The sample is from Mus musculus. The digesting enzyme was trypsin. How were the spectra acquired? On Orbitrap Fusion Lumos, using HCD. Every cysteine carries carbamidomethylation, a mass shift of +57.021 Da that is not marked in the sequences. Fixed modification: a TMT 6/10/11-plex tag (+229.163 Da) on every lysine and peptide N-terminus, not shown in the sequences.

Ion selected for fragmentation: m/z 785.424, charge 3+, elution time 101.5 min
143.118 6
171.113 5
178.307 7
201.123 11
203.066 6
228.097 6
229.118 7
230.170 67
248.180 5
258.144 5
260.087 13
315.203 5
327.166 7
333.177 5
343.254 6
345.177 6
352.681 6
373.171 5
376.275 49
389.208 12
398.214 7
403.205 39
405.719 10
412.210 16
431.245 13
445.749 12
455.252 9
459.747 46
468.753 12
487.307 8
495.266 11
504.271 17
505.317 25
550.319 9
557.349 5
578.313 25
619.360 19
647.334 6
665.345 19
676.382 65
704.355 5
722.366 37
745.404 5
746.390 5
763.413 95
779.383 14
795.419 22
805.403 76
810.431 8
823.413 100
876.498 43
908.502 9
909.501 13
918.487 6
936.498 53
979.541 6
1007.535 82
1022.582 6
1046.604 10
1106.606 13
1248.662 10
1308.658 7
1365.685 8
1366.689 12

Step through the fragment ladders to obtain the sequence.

At charge 3+, a precursor m/z of 785.424 gives a neutral mass of 2353.250 Da.

y ladder, starting at 19.018 for water plus a proton, read from the C-terminus:
y1 376.275: +357.257 = K(+229.16)
y2 505.317: +129.042 = E
y3 619.360: +114.043 = N
y4 676.382: +57.022 = G
y5 763.413: +87.031 = S
y6 876.498: +113.085 = L/I
y8 1046.604: +170.106 = a mass that would fit A + V, or G + L/I
y10 1248.662: +202.058 = a mass that would fit A + M, or D + S
The whole peptide (MH+) lies 1105.60 above the last y ion, matching a gap (residues unknown)

b-ion ladder, read starting at the N-terminus, from a single proton (1.007):
b(n) 431.245: +430.238 = a mass that would fit N + S, after taking off the terminal +229.16
b(n) 578.313: +147.068 = F
b(n) 665.345: +87.032 = S
b(n) 722.366: +57.021 = G
b(n) 823.413: +101.047 = T
b(n) 936.498: +113.085 = L/I
b(n) 1007.535: +71.037 = A
b(n) 1106.606: +99.071 = V
b(n) 1308.658: +202.052 = a mass that would fit D + S
b(n) 1365.685: +57.027 = G

Between the cleavages of b 1365.685 and y 876.498, by the precursor mass: 113.08 = L/I

Together the steps give [430.238]FSGTLAV[202.052]GLLSGNEK, with each open stretch written as its mass. I and L are not distinguished.

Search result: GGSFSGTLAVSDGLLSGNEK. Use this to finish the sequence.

430.238: [TMT6plex]-GGS, 430.238 by calculation
202.052: SD, 202.059 by calculation
The whole peptide comes to 2353.253 Da, against 2353.250 measured.

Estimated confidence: 99%
Explained peaks: 143.118 internal AV-CO; 171.113 internal AV; 201.123 internal LS; 203.066 internal SD; 230.170 whole tag; 258.144 internal AVS; 260.087 internal SDG; 373.171 internal AVSD; 376.275 y1; 431.245 b3; 487.307 y2-H2O; 505.317 y2; 550.319 a4; 578.313 b4; 619.360 y3; 647.334 b5-H2O; 665.345 b5; 676.382 y4; 704.355 b6-H2O; 722.366 b6; 745.404 y5-H2O; 746.390 y5-NH3; 763.413 y5; 795.419 a7; 805.403 b7-H2O; 823.413 b7; 876.498 y6; 908.502 a8; 918.487 b8-H2O; 936.498 b8; 979.541 a9; 1007.535 b9; 1046.604 y8; 1106.606 b10; 1248.662 y10; 1308.658 b12; 1365.685 b13; 1366.689 b13 isotope